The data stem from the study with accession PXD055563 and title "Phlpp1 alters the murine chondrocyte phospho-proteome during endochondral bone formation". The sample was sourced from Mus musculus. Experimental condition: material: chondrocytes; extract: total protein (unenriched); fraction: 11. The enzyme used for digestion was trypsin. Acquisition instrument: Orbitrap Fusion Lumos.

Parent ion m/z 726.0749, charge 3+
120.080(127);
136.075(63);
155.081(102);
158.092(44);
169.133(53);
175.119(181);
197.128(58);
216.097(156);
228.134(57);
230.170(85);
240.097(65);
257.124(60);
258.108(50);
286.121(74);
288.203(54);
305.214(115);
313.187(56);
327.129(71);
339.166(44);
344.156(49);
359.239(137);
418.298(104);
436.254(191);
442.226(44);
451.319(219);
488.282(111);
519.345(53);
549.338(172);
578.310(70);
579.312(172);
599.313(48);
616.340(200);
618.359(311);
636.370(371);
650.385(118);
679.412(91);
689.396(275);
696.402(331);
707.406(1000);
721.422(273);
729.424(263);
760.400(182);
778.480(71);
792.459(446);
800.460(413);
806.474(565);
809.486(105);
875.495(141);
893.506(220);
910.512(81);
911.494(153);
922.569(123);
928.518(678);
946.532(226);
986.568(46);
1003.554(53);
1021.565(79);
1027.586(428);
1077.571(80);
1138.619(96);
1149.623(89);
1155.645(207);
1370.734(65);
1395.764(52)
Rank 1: (+304.21)-ITMAAPGMILLPVIM(+15.99)ER
ID confidence: 0.75
Alternatives: (+304.21)-ITMAAPGMILLP(+15.99)VIMER (0.15)
The fragments leave the site open.
Source protein: Sideroflexin-2 (Sfxn2, Q925N2) | Species: Mus musculus
Labelled peaks (best match):
y1-NH3: 158.092
y1: 175.119
int PGM: 286.121
tag ion: 305.214
b1: 418.298
b2: 519.345
b3: 650.385
y6-CH4SO: 696.402
b4: 721.422
y6: 760.400
b5: 792.459
y7-CH4SO: 809.486
y8-CH4SO: 922.569
b7-H2O: 928.518
b7: 946.532
y8: 986.568
b8: 1077.571